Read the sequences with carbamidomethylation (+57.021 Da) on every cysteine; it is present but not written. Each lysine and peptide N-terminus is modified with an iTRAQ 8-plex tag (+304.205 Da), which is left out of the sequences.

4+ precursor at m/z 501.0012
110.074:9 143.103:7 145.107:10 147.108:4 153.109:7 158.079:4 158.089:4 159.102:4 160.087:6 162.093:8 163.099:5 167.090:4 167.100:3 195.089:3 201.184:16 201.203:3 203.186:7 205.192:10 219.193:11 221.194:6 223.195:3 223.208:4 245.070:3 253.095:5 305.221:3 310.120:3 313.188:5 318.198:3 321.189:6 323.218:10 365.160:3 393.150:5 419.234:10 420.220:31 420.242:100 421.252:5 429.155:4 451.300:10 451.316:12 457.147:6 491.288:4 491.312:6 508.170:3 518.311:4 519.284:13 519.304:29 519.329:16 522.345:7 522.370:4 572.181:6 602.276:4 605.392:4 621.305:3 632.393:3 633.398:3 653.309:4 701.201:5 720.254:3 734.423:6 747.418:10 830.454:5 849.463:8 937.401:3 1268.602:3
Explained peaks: 420.242 -> b1; 451.316 -> y1; 457.147 -> internal-DM(ox)GH; 491.312 -> a2; 519.304 -> b2; 602.276 -> b8(2+); 605.392 -> y3-CH4SO; 632.393 -> b3; 747.418 -> b4; 830.454 -> b5-CH4SO; 849.463 -> y5-CH4SO; 1268.602 -> b9-CH4SO
Putative peptide: DVLDM(ox)GHDEM(ox)AK, confident
Modified residues: oxidation on M5 and oxidation on M10
Formula: C69[13C]14H137N21[15N]2O29S2
Error: -2.4 ppm
Explained intensity: 36%
Cleavages seen: 6 of 11
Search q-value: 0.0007
Protein match: 6-phosphogluconate dehydrogenase, decarboxylating (PGD, A0ABI8A0Y7)
Location: 207-218

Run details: Sampled organism(s): Felis catus. The digesting enzyme was trypsin. Run on TripleTOF 5600.